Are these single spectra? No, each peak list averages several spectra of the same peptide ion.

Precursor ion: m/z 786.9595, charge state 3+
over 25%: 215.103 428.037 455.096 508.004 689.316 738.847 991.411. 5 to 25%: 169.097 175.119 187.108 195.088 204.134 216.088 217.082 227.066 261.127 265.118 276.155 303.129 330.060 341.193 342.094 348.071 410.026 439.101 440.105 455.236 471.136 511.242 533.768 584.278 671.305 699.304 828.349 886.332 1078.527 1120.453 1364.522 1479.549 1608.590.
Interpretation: VDEDEYEDDEEYEDENHGK
Match probability: 99%
Modifications: none
Elemental formula: C96H131N23O47
Calculated mass: 2357.8568 Da
Bonds covered: 13 of 18
From protein: DNA translocase FtsK (ftsK, P46889)
Protein positions: 212-230
Species: Escherichia coli
Order not shown by the fragments: V1-D2, E3-E5, D9-E10, G18-K19
Assignments: 187.108 a2; 204.134 y2; 215.103 b2; 341.193 y3; 455.236 y4; 584.278 y5; 699.304 y6; 828.349 y7; 886.332 y14^2+; 991.411 y8; 1120.453 y9; 1364.522 y11; 1479.549 y12; 1608.590 y13

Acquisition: Biological source: Escherichia coli. The fragments were produced by HCD.